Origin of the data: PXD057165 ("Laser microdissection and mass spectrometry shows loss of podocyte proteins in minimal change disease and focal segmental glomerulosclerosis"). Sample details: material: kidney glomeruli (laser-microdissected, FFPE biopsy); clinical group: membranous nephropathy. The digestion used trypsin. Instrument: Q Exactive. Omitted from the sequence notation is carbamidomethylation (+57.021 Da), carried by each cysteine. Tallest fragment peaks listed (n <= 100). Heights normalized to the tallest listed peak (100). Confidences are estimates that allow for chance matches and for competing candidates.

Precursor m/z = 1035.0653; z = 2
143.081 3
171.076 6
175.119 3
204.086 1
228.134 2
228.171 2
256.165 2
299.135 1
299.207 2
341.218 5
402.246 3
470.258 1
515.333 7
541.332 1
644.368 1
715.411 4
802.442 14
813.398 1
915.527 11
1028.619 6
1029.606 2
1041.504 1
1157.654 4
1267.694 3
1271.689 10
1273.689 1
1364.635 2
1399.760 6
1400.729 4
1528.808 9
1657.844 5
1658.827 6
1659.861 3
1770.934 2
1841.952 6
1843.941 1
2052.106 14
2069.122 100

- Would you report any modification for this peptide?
  No, there is none to report.

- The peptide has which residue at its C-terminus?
  It is arginine (R).

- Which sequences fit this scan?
  VKALEEQNELLSAELGGLR (99%)

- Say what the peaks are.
  175.119 y(1); 402.246 y(4); 515.333 y(5); 644.368 y(6); 715.411 y(7); 802.442 y(8); 915.527 y(9); 1028.619 y(10); 1157.654 y(11); 1271.689 y(12); 1399.760 y(13); 1528.808 y(14); 1657.844 y(15); 1770.934 y(16); 1841.952 y(17); 228.171 b(2); 299.207 b(3); 541.332 b(5); 1041.504 b(9); 1267.694 b(11); 2069.122 precursor; 228.134 internal LGG; 341.218 internal LGGL

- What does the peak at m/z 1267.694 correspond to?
  It is b(11) at m/z 1267.694: the first 11 residues (VKALEEQNELL), charge 1+.

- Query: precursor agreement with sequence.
  That is an error of -0.2 ppm, since the calculated m/z is 1035.0655.

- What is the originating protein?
  Nestin (NES, P48681), residues 26 to 44.

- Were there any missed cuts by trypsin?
  Cleavage did not occur after K2; the total is 1.